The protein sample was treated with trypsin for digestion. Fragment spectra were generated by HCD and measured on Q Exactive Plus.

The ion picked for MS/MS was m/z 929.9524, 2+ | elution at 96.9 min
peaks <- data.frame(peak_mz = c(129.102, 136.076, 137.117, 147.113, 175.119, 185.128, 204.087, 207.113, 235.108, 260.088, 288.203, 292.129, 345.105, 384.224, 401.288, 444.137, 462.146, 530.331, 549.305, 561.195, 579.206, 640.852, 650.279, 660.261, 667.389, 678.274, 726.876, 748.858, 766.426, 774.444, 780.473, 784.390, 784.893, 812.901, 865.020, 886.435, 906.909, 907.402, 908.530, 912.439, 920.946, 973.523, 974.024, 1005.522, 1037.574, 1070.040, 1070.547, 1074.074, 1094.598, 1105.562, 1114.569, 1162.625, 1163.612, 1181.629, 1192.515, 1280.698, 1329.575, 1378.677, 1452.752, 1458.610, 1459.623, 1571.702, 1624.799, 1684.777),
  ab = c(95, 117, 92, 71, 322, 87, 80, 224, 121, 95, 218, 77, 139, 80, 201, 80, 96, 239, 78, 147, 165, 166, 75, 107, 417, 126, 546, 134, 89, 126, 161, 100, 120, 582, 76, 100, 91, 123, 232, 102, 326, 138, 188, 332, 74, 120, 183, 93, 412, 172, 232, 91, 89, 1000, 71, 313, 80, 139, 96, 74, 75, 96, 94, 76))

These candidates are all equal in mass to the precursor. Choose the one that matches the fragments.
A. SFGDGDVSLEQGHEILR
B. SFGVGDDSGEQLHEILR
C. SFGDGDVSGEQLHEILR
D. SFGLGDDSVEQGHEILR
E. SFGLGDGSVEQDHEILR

Answer: C

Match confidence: almost certain
Explained peaks: {"1181.629": "y10", "812.901": "y15^2+", "726.876": "y13^2+", "667.389": "y5", "1094.598": "y9", "920.946": "precursor-H2O^2+", "175.119": "y1", "1280.698": "y11", "530.331": "y4", "908.530": "y7", "207.113": "a2", "288.203": "y2", "401.288": "y3", "640.852": "y11^2+", "579.206": "b6", "780.473": "y6", "561.195": "b6-H2O", "345.105": "int(GDGD)", "678.274": "b7", "235.108": "b2", "784.893": "y14^2+ 13C", "660.261": "b7-H2O", "886.435": "y16^2+", "784.390": "y14^2+", "1452.752": "y13", "1571.702": "b15", "1624.799": "y15", "1163.612": "y10-H2O", "1329.575": "b13", "292.129": "b3", "1684.777": "b16", "1459.623": "b14 13C", "650.279": "a7", "1037.574": "y8", "1458.610": "b14", "1192.515": "b12"}